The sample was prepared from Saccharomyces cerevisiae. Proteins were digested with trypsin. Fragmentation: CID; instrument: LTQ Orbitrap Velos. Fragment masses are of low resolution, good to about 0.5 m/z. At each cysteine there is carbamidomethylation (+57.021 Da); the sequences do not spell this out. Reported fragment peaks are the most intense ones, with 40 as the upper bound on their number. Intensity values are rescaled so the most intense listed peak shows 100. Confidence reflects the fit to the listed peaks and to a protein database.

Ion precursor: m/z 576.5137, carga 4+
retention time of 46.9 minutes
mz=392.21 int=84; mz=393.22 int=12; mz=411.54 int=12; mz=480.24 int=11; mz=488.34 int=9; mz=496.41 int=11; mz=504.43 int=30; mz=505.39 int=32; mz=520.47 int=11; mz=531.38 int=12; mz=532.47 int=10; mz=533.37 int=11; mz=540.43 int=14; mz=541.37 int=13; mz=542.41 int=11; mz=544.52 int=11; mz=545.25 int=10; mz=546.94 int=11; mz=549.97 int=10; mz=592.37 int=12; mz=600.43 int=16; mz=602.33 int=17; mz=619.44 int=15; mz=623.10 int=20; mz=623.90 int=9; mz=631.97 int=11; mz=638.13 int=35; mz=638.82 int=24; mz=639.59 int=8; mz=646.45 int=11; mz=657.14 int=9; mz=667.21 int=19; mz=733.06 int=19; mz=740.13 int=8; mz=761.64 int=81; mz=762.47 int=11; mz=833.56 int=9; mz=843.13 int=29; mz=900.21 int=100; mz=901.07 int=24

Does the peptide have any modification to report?
No, none.

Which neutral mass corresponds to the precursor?
2302.026 Da, the result of (m/z minus 1.00728) times 4.

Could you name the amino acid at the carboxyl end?
Arginine, i.e. R.

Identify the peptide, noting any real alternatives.
DFNKVNDHLYSMGYNIGCR
Conf.: high

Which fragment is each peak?
900.21 = y15^2+ or b15^2+, 392.21 = y3, 761.64 = b13^2+, 638.13 = b16^3+, 505.39 = y4 or b4, 843.13 = b14^2+, 733.06 = b12^2+, 619.44 = y5, 393.22 = y3 13C, 488.34 = b4-NH3 or y4-NH3, 833.56 = b7

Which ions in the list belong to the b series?
b7, b12, b13, b14 and b16.

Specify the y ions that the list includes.
y3 and y5.

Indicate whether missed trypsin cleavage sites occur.
After K4; 1 in total.

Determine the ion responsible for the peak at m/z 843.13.
You are looking at b14^2+ at m/z 843.13, which corresponds to the first 14 residues (DFNKVNDHLYSMGY), charge 2+.